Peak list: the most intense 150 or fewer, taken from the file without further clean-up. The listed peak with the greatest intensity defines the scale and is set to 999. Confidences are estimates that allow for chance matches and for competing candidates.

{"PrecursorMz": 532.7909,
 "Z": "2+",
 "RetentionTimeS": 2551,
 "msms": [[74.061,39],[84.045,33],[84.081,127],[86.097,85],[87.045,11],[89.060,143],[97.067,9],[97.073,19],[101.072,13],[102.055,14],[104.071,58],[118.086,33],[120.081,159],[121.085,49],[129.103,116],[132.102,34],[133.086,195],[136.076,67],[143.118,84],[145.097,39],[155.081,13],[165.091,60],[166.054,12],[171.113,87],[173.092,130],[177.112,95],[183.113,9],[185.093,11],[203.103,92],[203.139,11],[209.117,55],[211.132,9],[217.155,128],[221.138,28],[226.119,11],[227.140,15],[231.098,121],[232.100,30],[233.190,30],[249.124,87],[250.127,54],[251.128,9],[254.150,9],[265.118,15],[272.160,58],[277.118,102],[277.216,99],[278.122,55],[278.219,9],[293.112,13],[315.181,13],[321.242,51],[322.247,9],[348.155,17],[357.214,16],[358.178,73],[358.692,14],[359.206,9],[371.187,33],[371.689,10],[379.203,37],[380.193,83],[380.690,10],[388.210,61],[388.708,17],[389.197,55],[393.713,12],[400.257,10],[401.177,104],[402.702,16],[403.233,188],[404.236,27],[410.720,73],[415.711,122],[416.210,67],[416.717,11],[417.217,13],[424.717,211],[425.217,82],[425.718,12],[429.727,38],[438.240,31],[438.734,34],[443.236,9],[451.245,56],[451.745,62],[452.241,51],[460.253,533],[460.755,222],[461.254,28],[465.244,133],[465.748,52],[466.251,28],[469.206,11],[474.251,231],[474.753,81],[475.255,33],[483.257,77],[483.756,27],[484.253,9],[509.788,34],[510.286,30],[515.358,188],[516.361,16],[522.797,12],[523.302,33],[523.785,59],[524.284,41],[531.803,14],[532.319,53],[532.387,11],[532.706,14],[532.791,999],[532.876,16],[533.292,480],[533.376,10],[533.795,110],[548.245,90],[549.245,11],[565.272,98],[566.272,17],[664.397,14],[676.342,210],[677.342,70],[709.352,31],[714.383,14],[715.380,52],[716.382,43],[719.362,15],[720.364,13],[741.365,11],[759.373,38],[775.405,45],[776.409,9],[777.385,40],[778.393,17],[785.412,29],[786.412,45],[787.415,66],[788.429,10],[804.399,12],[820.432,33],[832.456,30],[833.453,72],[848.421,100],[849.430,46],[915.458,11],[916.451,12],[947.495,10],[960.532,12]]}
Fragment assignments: 74.06 = imm. T, 84.05 = imm. E-H2O, 84.08 = imm. K-NH3, 102.06 = imm. E, 118.09 = y1, 120.08 = imm. F, 217.16 = y2, 254.15 = int(TAV-H2O), 272.16 = int(TAV), 380.19 = b6-H2O++, 389.20 = b6++, 400.26 = int(KTAV), 401.18 = b3, 415.71 = b7-H2O++, 416.21 = b7-H2O++ isotope, 424.72 = b7++, 425.22 = b7++ isotope, 425.72 = b7++ 2nd isotope, 465.24 = b8-H2O++, 465.75 = b8-H2O++ isotope, 466.25 = b8-H2O++ 2nd isotope, 474.25 = b8++, 474.75 = b8++ isotope, 475.26 = b8++ 2nd isotope, 523.79 = precursor-H2O++, 524.28 = precursor-H2O++ isotope, 532.79 = precursor++, 533.29 = precursor++ isotope, 533.80 = precursor++ 2nd isotope, 548.25 = b4, 549.25 = b4 isotope, 664.40 = y6, 676.34 = b5, 677.34 = b5 isotope, 759.37 = b6-H2O, 777.39 = b6, 778.39 = b6 isotope, 820.43 = a7, 848.42 = b7, 849.43 = b7 isotope, 947.50 = b8
Peptide call: REDFKTAVV
ID confidence: confident
Modified residues: none; Elemental formula: C47H77N13O15; Precursor mass error: +1.0 ppm; Share of listed intensity explained: 45%; Protein: EF-hand calcium-binding domain-containing protein 11 (EFCAB11, Q9BUY7); Protein positions: 40-48; Protein's organism: Homo sapiens; Residues the ladder does not order: R1-D3

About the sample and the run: The sample comes from Homo sapiens. The sample: strain: HMy2.C1R transfected with HLA-B*40:02; material: B lymphoblastoid cells; extract: HLA class I-bound peptides (W6/32 immunoaffinity, acid elution). Peptides analyzed as is, no protease digest. Spectra were recorded on Q Exactive using HCD fragmentation.